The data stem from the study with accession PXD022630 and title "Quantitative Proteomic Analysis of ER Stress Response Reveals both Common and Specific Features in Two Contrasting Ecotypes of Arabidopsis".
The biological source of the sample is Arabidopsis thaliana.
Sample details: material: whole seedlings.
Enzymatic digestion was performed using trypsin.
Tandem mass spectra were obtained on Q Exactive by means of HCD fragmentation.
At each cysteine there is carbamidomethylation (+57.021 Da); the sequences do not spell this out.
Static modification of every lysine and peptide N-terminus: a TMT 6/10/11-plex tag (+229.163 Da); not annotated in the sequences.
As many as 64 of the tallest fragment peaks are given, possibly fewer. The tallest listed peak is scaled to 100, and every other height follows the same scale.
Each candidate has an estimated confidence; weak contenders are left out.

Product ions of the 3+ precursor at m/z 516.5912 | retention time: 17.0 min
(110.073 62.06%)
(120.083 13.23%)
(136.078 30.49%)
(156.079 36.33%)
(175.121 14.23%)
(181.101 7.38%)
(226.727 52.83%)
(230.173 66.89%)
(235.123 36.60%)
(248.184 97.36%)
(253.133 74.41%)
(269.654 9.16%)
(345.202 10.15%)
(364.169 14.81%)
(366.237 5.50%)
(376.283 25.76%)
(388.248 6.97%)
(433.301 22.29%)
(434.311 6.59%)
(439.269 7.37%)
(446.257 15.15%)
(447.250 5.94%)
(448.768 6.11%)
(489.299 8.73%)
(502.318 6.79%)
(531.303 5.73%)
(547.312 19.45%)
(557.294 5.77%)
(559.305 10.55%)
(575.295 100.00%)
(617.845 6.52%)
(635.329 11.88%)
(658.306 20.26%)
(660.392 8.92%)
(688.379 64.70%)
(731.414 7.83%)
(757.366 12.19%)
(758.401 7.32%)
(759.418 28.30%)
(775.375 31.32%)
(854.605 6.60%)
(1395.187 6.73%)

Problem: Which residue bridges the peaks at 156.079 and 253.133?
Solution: The observed gap, 97.054, agrees with the residue mass of proline (P), 97.053.

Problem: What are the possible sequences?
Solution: DTEIAMGGYQPH
Reliability: confident
Lower-ranked matches: none close

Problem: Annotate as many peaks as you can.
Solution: b3 = 575.295 | y2 = 253.133 | tag ion = 230.173 | b4 = 688.379 | imm(H) = 110.073 | y2-18 = 235.123 | y1 = 156.079 | imm(Y) = 136.078 | b5 = 759.418 | y6 = 658.306 | y3-17 = 364.169 | b1 = 345.202 | a4 = 660.392 | a5 = 731.414

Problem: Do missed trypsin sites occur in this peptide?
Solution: Zero missed sites.

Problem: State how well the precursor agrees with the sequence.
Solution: The m/z should be 516.5836 in theory, so the error is +14.8 ppm.

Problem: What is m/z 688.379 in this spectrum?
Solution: m/z 688.379 is b4: the first 4 residues (DTEI), charge 1+.

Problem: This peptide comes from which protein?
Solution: Phospholipase D gamma 1 (PLDGAMMA1, Q9T053), residues 737 to 748 (other genes whose proteins hold it: 13).